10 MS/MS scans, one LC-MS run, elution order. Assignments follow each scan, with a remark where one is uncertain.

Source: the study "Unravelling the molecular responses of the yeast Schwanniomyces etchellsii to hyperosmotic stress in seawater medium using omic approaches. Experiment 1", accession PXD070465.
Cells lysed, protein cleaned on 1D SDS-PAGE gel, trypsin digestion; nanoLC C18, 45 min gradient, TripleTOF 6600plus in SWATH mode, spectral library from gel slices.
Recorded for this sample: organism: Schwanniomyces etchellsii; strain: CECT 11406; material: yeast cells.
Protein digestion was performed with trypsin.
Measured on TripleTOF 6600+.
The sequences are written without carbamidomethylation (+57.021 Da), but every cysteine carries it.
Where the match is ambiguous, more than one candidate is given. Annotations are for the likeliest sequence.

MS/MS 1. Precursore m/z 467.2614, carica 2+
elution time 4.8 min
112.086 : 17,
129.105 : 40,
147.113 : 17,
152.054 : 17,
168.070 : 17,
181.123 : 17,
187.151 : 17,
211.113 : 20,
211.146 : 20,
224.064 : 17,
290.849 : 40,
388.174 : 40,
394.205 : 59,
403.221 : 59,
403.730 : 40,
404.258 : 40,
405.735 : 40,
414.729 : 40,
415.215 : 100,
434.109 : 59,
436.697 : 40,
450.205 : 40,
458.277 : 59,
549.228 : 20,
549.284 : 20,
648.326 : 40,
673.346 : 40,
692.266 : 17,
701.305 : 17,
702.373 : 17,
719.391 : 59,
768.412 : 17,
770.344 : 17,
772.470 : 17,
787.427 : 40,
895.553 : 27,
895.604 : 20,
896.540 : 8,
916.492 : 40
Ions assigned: none
Proposed sequence: unknown

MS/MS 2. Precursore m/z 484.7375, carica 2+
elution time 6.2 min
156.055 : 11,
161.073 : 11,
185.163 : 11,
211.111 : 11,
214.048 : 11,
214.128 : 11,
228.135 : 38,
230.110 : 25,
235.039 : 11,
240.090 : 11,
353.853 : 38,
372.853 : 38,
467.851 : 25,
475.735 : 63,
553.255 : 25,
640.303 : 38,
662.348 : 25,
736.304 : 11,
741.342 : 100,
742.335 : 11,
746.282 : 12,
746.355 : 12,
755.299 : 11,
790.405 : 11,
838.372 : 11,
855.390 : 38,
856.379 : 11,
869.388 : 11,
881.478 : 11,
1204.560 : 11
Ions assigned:
- y5, 553.255
- y6 +S, 640.303
- y7 +T, 741.342
- y8 +N, 855.390
- b2 +IN, 228.135
- y8-NH3, 838.372
- b2-NH3, 211.111
- precursor-H2O^2, 475.735
Proposed sequence: INTSGADYK
Certainty: 90%

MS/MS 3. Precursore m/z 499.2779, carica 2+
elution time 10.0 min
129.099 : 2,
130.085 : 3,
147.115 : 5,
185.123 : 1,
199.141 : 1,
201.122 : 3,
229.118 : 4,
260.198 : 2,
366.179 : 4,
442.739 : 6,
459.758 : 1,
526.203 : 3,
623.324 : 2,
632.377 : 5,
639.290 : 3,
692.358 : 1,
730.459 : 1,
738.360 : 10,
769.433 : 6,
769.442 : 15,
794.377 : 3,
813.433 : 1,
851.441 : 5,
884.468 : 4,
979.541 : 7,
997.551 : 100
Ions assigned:
- y1 +K, 147.115
- y2 +I, 260.198
- y5 +CIV, 632.377
- y6 +H, 769.442
- y7 +D, 884.468
- y7^2, 442.739
- b2 +ID, 229.118
- b3 +H, 366.179
- b4 +C, 526.203
- b5 +I, 639.290
- b6 +V, 738.360
- b7 +I, 851.441
- y1-NH3, 130.085
- a2, 201.122
- precursor, 997.551
Proposed sequence: IDHCIVIK
Certainty: 98%

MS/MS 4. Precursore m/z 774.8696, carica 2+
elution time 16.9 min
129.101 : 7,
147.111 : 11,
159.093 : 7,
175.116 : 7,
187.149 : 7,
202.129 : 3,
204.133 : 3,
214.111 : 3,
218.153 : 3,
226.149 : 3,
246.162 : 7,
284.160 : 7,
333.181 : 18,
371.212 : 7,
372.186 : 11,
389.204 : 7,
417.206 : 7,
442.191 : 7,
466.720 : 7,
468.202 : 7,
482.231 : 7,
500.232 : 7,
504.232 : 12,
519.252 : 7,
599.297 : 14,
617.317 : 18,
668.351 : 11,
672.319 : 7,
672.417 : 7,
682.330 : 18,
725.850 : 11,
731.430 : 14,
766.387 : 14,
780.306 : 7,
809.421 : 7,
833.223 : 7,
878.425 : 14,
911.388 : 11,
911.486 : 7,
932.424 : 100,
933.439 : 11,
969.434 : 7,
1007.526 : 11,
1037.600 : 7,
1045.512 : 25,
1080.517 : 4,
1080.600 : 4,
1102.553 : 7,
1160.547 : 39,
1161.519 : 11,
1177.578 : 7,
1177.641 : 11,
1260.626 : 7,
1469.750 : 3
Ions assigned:
- y1 +R, 175.116
- y5, 519.252
- y9, 932.424
- y9^2, 466.720
- y10 +L, 1045.512
- y11 +D, 1160.547
- b4, 389.204
- b5 +D, 504.232
- b6 +L, 617.317
- y13-NH3^2, 672.319
- b6-H2O, 599.297
Proposed sequence: STTVDLPCGVADGTR
Certainty: 90%

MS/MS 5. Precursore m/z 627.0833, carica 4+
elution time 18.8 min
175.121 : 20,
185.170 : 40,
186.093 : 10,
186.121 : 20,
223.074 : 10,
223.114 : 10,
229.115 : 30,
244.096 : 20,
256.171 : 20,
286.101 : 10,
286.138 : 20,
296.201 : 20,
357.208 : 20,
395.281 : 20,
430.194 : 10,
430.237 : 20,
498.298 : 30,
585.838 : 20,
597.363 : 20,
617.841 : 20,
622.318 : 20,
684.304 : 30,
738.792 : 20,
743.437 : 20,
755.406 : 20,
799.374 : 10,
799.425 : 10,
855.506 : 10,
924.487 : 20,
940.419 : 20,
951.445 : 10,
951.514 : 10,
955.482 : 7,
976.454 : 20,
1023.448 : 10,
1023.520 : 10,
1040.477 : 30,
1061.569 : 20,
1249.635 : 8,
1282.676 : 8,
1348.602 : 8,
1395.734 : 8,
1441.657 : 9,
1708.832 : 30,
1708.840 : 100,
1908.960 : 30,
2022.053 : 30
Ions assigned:
- y11, 1395.734
- y14 +PTD, 1708.840
- y16 +TV, 1908.960
- y17 +I, 2022.053
- b2 +VE, 229.115
- b3 +G, 286.138
- b6 +VVI, 597.363
- y8-NH3, 1023.520
Proposed sequence: VEGVVITVPTDFHAHQREELTK
Certainty: 90%

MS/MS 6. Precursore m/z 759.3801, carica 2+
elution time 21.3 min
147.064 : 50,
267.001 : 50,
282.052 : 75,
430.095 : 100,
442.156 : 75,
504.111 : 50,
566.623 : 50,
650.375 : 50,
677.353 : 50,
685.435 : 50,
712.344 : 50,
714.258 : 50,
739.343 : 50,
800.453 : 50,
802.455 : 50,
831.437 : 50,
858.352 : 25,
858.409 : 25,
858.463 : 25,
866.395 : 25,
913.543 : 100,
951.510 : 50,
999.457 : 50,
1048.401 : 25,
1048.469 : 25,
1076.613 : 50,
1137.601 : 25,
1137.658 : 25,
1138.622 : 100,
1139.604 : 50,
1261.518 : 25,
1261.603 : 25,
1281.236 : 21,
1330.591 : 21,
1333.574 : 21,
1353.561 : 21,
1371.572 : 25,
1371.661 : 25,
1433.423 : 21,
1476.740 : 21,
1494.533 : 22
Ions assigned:
- y6, 685.435
- y7 +D, 800.453
- y8 +L, 913.543
- y9 +Y, 1076.613
- b3 +DYY, 442.156
- b11, 1371.661
Proposed sequence: DYYYLDPELAKK
Certainty: 80%

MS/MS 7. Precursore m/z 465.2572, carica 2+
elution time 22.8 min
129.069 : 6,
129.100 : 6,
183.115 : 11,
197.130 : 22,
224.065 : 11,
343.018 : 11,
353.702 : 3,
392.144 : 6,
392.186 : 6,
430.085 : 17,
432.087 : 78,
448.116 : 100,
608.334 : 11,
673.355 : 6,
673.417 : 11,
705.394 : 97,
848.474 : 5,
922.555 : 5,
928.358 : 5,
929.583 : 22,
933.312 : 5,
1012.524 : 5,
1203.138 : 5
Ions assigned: none
Proposed sequence: unassigned

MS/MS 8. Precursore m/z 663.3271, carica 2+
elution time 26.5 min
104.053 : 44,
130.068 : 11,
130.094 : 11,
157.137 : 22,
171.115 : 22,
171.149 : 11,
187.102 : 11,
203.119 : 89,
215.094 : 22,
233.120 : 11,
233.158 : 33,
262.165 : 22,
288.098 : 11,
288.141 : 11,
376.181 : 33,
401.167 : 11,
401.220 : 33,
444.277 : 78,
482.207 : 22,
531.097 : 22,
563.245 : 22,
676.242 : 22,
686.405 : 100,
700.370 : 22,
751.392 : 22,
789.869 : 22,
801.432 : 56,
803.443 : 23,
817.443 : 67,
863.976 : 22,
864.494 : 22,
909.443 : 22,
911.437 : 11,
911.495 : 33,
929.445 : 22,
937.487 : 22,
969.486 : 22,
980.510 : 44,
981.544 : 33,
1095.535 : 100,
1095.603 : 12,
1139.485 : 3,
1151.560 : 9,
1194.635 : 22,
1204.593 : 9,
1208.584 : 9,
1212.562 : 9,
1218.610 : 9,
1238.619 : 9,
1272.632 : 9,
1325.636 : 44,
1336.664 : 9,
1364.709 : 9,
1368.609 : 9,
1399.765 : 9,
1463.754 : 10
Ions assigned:
- y4, 444.277
- y6 +EI, 686.405
- y7 +M, 817.443
- y8 +Y, 980.510
- y9 +D, 1095.535
- a2, 203.119
- precursor, 1325.636
- immonium M, 104.053
Proposed sequence: MVDYMEIPLSK
Certainty: 90%

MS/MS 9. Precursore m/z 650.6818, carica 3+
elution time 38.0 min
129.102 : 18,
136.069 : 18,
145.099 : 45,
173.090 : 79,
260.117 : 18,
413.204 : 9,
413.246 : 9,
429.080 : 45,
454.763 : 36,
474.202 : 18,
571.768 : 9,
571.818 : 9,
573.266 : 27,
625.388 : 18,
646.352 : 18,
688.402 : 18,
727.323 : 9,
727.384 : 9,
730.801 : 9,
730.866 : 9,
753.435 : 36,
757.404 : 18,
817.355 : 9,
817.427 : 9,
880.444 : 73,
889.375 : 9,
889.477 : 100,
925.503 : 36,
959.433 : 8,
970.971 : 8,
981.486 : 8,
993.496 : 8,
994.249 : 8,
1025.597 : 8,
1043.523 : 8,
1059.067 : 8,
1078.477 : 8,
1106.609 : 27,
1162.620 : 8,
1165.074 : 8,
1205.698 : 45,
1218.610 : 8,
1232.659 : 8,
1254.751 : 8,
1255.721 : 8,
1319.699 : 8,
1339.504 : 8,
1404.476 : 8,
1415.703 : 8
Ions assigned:
- y5, 646.352
- y7 +SF, 880.444
- y9 +LL, 1106.609
- y10 +V, 1205.698
- y12^2 +AV, 688.402
- y15^2 +SWE, 889.477
- b2 +TA, 173.090
- a2, 145.099
Proposed sequence: TASWEAVVLLSFVDEKR
Certainty: 90%

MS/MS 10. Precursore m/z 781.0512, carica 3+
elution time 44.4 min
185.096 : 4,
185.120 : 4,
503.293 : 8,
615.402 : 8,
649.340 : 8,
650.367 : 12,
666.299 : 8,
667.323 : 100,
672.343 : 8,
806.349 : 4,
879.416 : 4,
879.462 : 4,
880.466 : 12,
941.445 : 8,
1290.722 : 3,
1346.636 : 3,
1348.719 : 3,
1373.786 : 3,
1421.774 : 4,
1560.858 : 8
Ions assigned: none
Proposed sequence: no peptide assigned